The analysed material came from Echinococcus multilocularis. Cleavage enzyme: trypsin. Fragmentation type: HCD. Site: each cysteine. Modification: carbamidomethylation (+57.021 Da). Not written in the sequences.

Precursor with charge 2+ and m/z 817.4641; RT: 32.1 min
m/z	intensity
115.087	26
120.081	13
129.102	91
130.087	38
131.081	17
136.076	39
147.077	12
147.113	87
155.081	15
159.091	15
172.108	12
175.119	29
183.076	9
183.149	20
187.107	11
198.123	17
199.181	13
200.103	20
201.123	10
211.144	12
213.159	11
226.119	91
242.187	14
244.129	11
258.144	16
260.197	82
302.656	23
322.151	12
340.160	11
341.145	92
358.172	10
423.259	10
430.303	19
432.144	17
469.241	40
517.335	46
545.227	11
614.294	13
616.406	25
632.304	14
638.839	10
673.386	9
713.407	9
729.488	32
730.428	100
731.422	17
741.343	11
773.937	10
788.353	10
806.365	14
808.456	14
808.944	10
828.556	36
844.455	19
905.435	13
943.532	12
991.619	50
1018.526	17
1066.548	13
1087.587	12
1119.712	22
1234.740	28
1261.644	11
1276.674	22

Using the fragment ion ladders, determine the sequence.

Precursor m/z = 817.4641, charge = 2+, neutral mass = 1632.914 Da.

y ions in order from the C-terminus, measured from water plus a proton (19.018):
y1 147.113: +128.095 = K
y2 260.197: +113.084 = L/I
y4 430.303: +170.106 = a gap, perhaps A + V, or G + L/I
y5 517.335: +87.032 = S
y6 616.406: +99.071 = V
y7 729.488: +113.082 = L/I
y8 828.556: +99.068 = V
y9 991.619: +163.063 = Y
y10 1119.712: +128.093 = K
y11 1234.740: +115.028 = D
Between the last y ion and the whole peptide (MH+): 399.18 = a stretch of undetermined residues

Series: b; read from: N-terminus; start: a proton (1.007):
b ion 806.365: +805.358 = a stretch of undetermined residues
b ion 905.435: +99.070 = V
b ion 1018.526: +113.091 = L/I
b ion 1261.644: +243.118 = a gap, perhaps D + K, or G + W, or R + S
Whole peptide (MH+, less water) minus the last b ion: 354.27 = a stretch of undetermined residues

Between the cleavages of b 1261.644 and y 430.303, by the precursor mass: 57.02 = G
Between the cleavages of b 1261.644 and y 260.197, by the precursor mass: 113.09 = L/I

Sequence with mass gaps: <399.18>DKYVLVSGLLK. Any L could be I.

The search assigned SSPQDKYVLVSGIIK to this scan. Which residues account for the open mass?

Gap 399.18 -> SSPQ (399.175)
The peptide's calculated mass is 1632.909 Da.

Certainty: 99%
Fragment assignments: 129.102 y1-H2O, 130.087 y1-NH3, 136.076 Y immonium, 147.077 a2, 147.113 y1, 187.107 internal VS, 198.123 internal PQ-CO, 213.159 internal VL, 226.119 internal PQ, 242.187 y2-H2O, 244.129 a3, 258.144 internal SGI, 260.197 y2, 341.145 internal PQD, 430.303 y4, 469.241 internal PQDK, 517.335 y5, 616.406 y6, 632.304 internal PQDKY, 673.386 y12-NH3^2, 729.488 y7, 730.428 y13^2, 788.353 b7-H2O, 806.365 b7, 808.456 parent-H2O^2, 808.944 parent-NH3^2, 828.556 y8, 905.435 b8, 991.619 y9, 1018.526 b9, 1119.712 y10, 1234.740 y11, 1261.644 b12
Further peaks fit a co-eluting peptide: QAGTPLADQTDIYLK (2+), giving 200.103 b2, 358.172 b4, 423.259 y3, 1066.548 y9, 1276.674 y11